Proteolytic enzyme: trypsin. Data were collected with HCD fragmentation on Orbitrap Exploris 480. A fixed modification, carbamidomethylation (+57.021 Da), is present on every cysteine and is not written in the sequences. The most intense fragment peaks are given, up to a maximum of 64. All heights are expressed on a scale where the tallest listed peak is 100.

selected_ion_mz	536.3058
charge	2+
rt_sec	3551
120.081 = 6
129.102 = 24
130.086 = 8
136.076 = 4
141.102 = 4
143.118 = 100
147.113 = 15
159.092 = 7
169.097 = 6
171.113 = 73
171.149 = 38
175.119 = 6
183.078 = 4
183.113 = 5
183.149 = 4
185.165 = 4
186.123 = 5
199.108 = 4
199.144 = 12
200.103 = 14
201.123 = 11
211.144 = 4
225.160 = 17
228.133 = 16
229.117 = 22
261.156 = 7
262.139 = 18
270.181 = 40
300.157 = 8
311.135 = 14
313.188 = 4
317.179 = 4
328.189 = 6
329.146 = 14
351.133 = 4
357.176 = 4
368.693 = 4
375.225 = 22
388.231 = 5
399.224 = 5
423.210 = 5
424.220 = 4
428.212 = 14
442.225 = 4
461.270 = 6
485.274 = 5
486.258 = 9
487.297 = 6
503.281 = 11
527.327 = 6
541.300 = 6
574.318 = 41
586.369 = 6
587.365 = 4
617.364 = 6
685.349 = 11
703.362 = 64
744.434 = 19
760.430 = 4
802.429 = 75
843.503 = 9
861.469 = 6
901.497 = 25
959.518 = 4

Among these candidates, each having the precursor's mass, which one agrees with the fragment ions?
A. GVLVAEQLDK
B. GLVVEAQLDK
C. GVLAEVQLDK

Final answer: B, GLVVEAQLDK. b and y ions with a match: 7 for A, 10 for B and 6 for C.

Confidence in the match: 99%
Interpreted peaks: 129.102 y1-18 | 130.086 y1-17 | 143.118 a2 | 147.113 y1 | 171.113 b2 | 171.149 VV-28 internal | 199.144 VV internal | 200.103 AQ internal | 201.123 VE-28 internal | 229.117 VE internal | 262.139 y2 | 270.181 b3 | 300.157 VEA internal | 311.135 EAQ-18 internal | 313.188 AQL internal | 329.146 EAQ internal | 357.176 QLD internal | 375.225 y3 | 399.224 VVEA internal | 428.212 VEAQ internal | 485.274 y4-18 | 486.258 y4-17 | 503.281 y4 | 574.318 y5 | 685.349 y6-18 | 703.362 y6 | 802.429 y7 | 901.497 y8